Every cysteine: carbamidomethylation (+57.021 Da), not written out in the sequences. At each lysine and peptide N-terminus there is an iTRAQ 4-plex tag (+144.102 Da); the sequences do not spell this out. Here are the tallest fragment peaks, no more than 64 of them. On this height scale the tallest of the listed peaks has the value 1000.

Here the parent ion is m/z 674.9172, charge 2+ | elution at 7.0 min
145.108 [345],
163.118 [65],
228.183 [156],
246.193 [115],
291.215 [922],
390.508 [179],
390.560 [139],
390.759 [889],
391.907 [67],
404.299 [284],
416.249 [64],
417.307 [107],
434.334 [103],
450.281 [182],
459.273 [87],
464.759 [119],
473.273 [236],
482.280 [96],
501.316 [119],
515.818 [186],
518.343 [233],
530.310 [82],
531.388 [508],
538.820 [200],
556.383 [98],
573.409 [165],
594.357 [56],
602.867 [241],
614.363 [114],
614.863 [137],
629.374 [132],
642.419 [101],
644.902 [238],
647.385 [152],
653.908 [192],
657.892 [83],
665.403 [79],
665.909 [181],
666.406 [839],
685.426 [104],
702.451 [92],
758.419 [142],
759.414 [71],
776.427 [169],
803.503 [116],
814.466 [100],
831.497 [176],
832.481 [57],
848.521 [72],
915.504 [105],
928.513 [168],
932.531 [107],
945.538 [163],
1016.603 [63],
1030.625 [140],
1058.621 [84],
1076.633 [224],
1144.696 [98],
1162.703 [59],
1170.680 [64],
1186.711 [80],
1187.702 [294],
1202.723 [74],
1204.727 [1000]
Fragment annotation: y1 = 291.22; y2 = 404.30; y3 = 518.34; y4 = 647.39; y5 = 776.43; y6 = 932.53; b1 = 417.31; b2 = 573.41; b3 = 702.45; b4 = 831.50; b4++ = 416.25; b5 = 945.54; b5++ = 473.27; b6 = 1058.62; y3-NH3 = 501.32; y4-H2O = 629.37; y5-H2O = 758.42; y6-NH3 = 915.50; b2-NH3 = 556.38; b3-NH3 = 685.43; b4-NH3 = 814.47; b5-NH3 = 928.51; b5-NH3++ = 464.76; a4 = 803.50; a6 = 1030.63; p-H2O++ = 665.91; p-NH3++ = 666.41; cleaved tag = 145.11; y5-H2O M+1 = 759.41
Leading candidate: KREENLK
Est. probability: 0.99
Cleavages seen: 6 of 6; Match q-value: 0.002; From protein: Cytoplasmic dynein 1 heavy chain 1 (DYNC1H1, Q14204); Location: 441-447; Protein's organism: Homo sapiens; Precursor neutral mass: 1347.820 Da; Stretches of unproven order: none

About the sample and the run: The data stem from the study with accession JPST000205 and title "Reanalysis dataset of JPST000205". The sample material stems from Homo sapiens. Sample conditions: strain: HCT116; material: cells; health: colorectal cancer; itraq mix: metastatic clone (116, 117) vs non-metastatic parent clone (114, 115). enzyme=trypsin. Instrument of acquisition: LTQ Orbitrap Velos.